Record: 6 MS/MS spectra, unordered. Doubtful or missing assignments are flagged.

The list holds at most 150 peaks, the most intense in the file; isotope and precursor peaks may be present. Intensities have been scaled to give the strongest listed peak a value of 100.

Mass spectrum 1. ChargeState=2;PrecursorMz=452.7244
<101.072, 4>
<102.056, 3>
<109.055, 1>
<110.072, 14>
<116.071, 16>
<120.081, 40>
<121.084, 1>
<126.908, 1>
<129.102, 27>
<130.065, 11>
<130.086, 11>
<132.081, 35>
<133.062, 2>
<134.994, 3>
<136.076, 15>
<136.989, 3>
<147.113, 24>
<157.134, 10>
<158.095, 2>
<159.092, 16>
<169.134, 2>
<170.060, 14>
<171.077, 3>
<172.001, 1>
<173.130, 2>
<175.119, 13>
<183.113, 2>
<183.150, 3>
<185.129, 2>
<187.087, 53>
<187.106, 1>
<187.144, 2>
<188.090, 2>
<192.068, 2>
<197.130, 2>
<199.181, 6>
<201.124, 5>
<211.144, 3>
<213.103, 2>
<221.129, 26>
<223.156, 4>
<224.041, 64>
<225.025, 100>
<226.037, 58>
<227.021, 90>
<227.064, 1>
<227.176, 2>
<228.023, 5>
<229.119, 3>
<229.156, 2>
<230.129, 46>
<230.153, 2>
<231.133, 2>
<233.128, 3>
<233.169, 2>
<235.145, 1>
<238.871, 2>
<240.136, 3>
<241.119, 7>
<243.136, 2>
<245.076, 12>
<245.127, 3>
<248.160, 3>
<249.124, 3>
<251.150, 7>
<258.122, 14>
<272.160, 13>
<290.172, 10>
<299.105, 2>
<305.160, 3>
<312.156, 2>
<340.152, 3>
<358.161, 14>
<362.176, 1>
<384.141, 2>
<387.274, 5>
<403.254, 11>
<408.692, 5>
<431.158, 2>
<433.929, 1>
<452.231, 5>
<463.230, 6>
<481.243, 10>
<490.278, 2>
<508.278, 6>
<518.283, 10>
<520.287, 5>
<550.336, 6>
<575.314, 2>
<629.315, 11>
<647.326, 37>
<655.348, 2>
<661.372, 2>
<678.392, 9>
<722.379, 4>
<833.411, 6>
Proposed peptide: unknown

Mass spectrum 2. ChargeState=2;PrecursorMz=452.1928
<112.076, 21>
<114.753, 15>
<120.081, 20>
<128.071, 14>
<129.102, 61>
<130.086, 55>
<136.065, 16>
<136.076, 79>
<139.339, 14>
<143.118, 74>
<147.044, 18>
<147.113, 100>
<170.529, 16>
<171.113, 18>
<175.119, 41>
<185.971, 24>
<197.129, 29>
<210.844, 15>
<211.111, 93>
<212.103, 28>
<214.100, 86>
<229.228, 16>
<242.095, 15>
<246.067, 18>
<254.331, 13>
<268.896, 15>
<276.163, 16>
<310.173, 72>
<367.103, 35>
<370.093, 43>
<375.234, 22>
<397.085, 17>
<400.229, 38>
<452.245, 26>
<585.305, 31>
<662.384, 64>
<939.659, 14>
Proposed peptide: not identified

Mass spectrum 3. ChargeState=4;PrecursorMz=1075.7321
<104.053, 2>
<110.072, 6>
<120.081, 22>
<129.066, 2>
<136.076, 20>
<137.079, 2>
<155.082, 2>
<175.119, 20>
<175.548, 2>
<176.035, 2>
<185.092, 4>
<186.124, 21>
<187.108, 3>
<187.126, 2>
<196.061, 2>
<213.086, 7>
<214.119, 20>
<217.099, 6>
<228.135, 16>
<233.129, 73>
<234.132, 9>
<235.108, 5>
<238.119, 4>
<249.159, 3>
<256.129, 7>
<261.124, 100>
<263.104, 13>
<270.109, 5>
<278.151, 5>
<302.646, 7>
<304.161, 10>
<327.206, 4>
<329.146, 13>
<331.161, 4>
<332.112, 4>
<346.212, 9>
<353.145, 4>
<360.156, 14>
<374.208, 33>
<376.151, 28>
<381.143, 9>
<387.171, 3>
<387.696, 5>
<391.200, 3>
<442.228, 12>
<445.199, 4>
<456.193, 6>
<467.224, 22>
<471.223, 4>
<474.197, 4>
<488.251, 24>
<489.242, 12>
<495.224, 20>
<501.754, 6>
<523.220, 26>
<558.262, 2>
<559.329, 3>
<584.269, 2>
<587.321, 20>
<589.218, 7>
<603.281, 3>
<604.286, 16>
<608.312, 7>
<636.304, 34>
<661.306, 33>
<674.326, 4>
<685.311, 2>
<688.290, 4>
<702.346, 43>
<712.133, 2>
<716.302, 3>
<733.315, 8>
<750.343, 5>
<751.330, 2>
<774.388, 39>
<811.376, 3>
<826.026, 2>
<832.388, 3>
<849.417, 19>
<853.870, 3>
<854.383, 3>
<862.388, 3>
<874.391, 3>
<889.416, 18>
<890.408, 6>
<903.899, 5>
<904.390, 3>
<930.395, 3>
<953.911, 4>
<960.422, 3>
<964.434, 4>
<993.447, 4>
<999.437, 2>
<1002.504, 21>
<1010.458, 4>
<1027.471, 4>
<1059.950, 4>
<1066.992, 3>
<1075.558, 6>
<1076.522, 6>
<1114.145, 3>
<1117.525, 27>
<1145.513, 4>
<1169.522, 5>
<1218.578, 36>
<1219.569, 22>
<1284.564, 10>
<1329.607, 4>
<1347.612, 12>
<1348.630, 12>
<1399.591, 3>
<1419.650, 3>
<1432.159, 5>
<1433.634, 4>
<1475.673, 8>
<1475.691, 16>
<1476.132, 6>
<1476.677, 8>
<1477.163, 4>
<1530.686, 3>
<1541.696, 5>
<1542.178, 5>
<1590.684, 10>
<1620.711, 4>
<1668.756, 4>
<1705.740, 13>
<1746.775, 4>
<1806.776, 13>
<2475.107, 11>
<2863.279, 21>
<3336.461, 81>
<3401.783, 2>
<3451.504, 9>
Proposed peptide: FDPYINVDPGTMSPYQHGEVFVTDDGAETDLDLGHYER
How sure: 99%
Modifications: none
Peak assignments: 104.053 immonium M, 110.072 immonium H, 120.081 immonium F, 129.066 int. GA, 136.076 immonium Y, 137.079 immonium Y M+1, 155.082 int. PG, 175.119 y1, 185.092 int. SP, 186.124 int. NV-CO, 187.126 int. NV-CO M+1, 213.086 int. DP, 214.119 int. NV, 228.135 int. IN, 233.129 int. PY-CO, 234.132 int. PY-CO M+1, 235.108 a2, 238.119 int. PGT-H2O, 256.129 int. PGT, 261.124 int. PY, 263.104 b2, 270.109 int. DPG, 302.646 y4^2+, 304.161 y2, 329.146 int. NVD, 331.161 y5^2+, 332.112 int. TDD, 346.212 int. VFV, 360.156 b3, 374.208 int. PYI, 376.151 int. DPY, 387.171 int. PGTM, 387.696 y6^2+, 391.200 int. YIN, 442.228 int. INVD, 467.224 y3, 488.251 int. PYIN, 495.224 a4, 501.754 y8^2+, 523.220 b4, 587.321 int. PYINV, 604.286 y4, 608.312 a5, 636.304 b5, 661.306 y5, 674.326 y11^2+, 702.346 int. PYINVD, 733.315 b6-NH3, 750.343 b6, 774.388 y6, 832.388 b7-NH3, 849.417 b7, 889.416 y7, 903.899 y16^2+, 964.434 b8, 1002.504 y8, 1010.458 b18^2+, 1117.525 y9, 1169.522 y21^2+, 1218.578 y10, 1329.607 y11-H2O, 1347.612 y11, 1419.650 b13-H2O, 1432.159 y25^2+, 1475.673 y13, 1476.677 y13 M+1, 1541.696 b28^2+, 1590.684 y14, 1668.756 y30^2+, 1705.740 y15, 1806.776 y16, 2475.107 y22, 2863.279 y25, 3336.461 y30, 3451.504 y31

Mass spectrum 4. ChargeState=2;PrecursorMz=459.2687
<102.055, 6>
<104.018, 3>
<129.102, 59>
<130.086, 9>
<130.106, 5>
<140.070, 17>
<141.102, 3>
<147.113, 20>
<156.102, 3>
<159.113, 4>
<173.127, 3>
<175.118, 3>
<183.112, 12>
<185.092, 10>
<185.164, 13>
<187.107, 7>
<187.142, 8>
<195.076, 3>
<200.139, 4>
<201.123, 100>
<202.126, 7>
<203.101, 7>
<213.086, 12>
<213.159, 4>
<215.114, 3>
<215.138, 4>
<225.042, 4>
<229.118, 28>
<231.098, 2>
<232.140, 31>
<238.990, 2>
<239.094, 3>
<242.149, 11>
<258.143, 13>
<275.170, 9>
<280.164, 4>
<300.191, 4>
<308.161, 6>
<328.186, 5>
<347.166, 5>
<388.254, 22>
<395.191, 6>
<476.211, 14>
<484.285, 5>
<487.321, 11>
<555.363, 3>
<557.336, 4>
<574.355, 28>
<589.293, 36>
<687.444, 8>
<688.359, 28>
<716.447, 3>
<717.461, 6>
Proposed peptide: ETLSVLQK
How sure: 95%
Modifications: none
Peak assignments: 102.055 a1, 129.102 y1-H2O, 130.086 y1-NH3, 130.106 y1-H2O M+1, 147.113 y1, 203.101 a2, 213.086 b2-H2O, 231.098 b2, 258.143 y2-NH3, 275.170 y2, 300.191 int. LSV, 388.254 y3, 487.321 y4, 557.336 y5-NH3, 574.355 y5, 687.444 y6

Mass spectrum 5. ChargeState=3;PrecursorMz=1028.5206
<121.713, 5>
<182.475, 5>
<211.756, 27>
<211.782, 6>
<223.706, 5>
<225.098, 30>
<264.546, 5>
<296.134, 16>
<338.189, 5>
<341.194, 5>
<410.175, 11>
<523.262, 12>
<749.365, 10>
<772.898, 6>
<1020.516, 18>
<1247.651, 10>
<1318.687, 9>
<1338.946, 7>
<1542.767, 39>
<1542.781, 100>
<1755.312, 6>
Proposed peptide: unknown

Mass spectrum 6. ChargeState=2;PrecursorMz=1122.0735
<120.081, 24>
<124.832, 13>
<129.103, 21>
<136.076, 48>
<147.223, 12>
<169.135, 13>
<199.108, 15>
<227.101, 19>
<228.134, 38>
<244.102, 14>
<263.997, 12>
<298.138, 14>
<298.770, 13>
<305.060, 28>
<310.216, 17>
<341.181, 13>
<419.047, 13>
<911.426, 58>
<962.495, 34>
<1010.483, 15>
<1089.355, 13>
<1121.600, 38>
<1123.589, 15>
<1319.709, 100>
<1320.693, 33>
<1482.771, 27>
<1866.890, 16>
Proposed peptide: none found

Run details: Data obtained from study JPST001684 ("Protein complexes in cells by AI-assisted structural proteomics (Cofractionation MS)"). Species of origin: Bacillus subtilis subsp. subtilis str. 168. Digestion: trypsin. The peptides were measured on Q Exactive.